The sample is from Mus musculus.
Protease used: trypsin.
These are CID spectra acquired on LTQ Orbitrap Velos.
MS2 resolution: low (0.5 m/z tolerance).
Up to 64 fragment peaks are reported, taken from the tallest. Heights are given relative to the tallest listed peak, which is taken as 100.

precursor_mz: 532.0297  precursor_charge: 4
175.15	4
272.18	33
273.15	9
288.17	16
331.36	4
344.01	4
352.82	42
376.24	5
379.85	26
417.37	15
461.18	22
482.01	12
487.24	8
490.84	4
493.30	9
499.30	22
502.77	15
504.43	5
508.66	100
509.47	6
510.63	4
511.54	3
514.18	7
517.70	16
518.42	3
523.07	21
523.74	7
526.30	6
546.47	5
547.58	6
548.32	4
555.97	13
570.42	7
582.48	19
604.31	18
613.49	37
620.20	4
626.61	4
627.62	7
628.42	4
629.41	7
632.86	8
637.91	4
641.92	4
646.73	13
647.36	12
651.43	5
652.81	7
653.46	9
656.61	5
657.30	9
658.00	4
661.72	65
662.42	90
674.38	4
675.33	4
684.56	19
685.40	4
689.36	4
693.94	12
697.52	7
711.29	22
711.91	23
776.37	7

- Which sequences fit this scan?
  [TMT6plex]-SRLGDLYEEEMRELR
Certainty: secure
Also possible: none found

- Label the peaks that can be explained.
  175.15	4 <y(1)>
272.18	33 <unknown>
273.15	9 <unknown>
288.17	16 <y(2)>
331.36	4 <unknown>
344.01	4 <unknown>
352.82	42 <y(5)++>
376.24	5 <unknown>
379.85	26 <b(5)++>
417.37	15 <y(3) or y(6)++>
461.18	22 <unknown>
482.01	12 <y(7)++>
487.24	8 <unknown>
490.84	4 <unknown>
493.30	9 <unknown>
499.30	22 <unknown>
502.77	15 <unknown>
504.43	5 <unknown>
508.66	100 <unknown>
509.47	6 <unknown>
510.63	4 <unknown>
511.54	3 <unknown>
514.18	7 <unknown>
517.70	16 <b(7)++>
518.42	3 <unknown>
523.07	21 <unknown>
523.74	7 <unknown>
526.30	6 <unknown>
546.47	5 <y(8)++>
547.58	6 <unknown>
548.32	4 <unknown>
555.97	13 <unknown>
570.42	7 <unknown>
582.48	19 <b(8)++>
604.31	18 <unknown>
613.49	37 <b(13)+++>
620.20	4 <unknown>
626.61	4 <unknown>
627.62	7 <unknown>
628.42	4 <unknown>
629.41	7 <unknown>
632.86	8 <unknown>
637.91	4 <unknown>
641.92	4 <unknown>
646.73	13 <b(9)++>
647.36	12 <unknown>
651.43	5 <unknown>
652.81	7 <unknown>
653.46	9 <unknown>
656.61	5 <unknown>
657.30	9 <unknown>
658.00	4 <unknown>
661.72	65 <unknown>
662.42	90 <unknown>
674.38	4 <unknown>
675.33	4 <unknown>
684.56	19 <y(10)++>
685.40	4 <unknown>
689.36	4 <unknown>
693.94	12 <unknown>
697.52	7 <unknown>
711.29	22 <b(10)++>
711.91	23 <unknown>
776.37	7 <unknown>

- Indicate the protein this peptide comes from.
  Vimentin (Vim, P20152), residues 144 to 158.